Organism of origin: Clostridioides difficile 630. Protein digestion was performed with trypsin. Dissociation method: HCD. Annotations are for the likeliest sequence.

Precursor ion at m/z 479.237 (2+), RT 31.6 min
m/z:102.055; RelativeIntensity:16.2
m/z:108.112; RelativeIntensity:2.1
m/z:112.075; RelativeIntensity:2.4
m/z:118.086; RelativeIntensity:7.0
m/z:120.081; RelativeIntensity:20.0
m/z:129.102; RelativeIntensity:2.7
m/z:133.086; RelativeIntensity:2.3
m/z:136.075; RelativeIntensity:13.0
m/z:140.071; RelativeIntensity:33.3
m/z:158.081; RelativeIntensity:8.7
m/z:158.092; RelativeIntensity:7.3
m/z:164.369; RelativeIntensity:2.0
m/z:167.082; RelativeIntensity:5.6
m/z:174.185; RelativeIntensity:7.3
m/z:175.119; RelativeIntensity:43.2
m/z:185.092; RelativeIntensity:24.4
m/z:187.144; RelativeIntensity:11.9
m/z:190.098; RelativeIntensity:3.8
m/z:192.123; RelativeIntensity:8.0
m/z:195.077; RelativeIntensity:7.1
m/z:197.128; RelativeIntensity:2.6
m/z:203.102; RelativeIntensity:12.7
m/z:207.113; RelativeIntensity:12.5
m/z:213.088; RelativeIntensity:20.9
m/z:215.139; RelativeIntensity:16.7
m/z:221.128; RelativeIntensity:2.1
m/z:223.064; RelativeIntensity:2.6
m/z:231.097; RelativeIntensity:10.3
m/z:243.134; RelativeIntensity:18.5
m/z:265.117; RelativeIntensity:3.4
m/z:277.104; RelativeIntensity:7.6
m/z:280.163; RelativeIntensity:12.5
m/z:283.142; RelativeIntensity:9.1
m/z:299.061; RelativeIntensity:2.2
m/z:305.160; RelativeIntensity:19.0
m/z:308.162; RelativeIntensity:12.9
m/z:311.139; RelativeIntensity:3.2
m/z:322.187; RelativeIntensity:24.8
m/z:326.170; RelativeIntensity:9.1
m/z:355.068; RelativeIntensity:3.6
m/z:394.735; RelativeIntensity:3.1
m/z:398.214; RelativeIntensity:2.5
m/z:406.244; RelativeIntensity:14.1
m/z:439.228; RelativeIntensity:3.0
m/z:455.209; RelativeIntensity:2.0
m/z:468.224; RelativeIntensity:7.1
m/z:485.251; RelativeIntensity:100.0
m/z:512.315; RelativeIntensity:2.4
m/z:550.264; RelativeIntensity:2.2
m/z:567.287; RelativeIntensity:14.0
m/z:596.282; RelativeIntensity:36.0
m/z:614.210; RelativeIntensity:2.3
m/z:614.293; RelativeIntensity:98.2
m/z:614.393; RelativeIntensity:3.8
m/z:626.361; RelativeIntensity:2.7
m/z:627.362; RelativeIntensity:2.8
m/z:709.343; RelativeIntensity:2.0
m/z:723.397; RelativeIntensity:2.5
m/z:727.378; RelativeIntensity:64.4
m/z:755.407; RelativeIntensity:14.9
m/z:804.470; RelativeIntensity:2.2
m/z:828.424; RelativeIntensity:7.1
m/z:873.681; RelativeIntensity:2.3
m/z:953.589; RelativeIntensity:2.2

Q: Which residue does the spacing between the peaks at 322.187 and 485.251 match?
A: The spacing of 163.064 matches tyrosine (Y), whose residue mass is 163.063.

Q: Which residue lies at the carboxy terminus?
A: R (arginine).

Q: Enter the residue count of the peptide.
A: A total of 7 residues.

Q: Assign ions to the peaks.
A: 175.119 (y1), 322.187 (y2), 485.251 (y3), 614.293 (y4), 727.378 (y5), 828.424 (y6), 231.097 (b2), 158.092 (y1-NH3), 305.160 (y2-NH3), 468.224 (y3-NH3), 596.282 (y4-H2O), 213.088 (b2-H2O), 326.170 (b3-H2O), 455.209 (b4-H2O), 102.055 (a1), 203.102 (a2), 187.144 (internal-TL-CO), 197.128 (internal-TL-H2O), 215.139 (internal-TL), 243.134 (internal-LE), 283.142 (internal-YF-CO), 311.139 (internal-YF), 120.081 (Imm-F), 136.075 (Imm-Y)

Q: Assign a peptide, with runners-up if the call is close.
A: ETLEYFR
Confidence: 0.99